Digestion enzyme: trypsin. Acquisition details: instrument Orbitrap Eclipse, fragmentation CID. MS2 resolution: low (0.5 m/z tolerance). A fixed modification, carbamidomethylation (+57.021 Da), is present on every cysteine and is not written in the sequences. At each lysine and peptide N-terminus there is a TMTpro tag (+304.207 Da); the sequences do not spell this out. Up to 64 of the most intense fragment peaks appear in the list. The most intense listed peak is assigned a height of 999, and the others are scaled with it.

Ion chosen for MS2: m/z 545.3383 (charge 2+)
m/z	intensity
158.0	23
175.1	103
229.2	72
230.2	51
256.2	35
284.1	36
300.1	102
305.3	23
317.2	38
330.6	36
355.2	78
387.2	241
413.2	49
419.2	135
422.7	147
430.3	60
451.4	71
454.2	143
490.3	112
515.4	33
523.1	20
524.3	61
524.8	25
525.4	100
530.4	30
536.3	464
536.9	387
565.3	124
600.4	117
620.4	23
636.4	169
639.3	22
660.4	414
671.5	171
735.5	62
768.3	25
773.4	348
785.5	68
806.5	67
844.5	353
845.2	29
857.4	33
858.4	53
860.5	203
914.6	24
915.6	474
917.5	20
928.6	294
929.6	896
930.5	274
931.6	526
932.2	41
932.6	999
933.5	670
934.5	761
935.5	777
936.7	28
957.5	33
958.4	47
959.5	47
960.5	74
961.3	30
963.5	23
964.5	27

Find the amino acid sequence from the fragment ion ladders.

In neutral form, the 2+ precursor at m/z 545.3383 has a mass of 1088.662 Da.

y-ion series, C-terminus onward, starting at 19.018 (water plus a proton):
y1 175.1: +156.1 = R
y3 317.2: +142.1 = tentatively A + A
y4 430.3: +113.1 = L/I
y6 600.4: +170.1 = perhaps A + V, or G + L/I (order unknown)
y7 671.5: +71.1 = A
From the final y ion to the full peptide (MH+): 418.2 = N with the terminal +304.21

b series (read from the N-terminus; start 1.007, a proton):
b1 419.2: +418.2 = N with the terminal +304.21
b2 490.3: +71.1 = A
b4 660.4: +170.1 = perhaps A + V, or G + L/I (order unknown)
b5 773.4: +113.0 = L/I
b6 844.5: +71.1 = A
b7 915.6: +71.1 = A
Remaining mass between the last b ion and MH+ - H2O: 156.1 = R

Putting the steps together: NA<170.1>LAAR. This is not a full sequence. L is written for L/I.

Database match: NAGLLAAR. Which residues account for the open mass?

GL accounts for the 170.1 gap (calc. 170.106).
The whole peptide comes to 1088.663 Da, against 1088.662 measured.

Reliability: very high
Fragment ions: y1-NH3 158.0, y1 175.1, y2-NH3 229.2, y3-NH3 300.1, y3 317.2, y4-NH3 413.2, b1 419.2, y4 430.3, b2 490.3, y5-H2O 525.4, b3-NH3 530.4, precursor-H2O²⁺ 536.3, y6 600.4, b4 660.4, y7 671.5, b5 773.4, b6 844.5, b7 915.6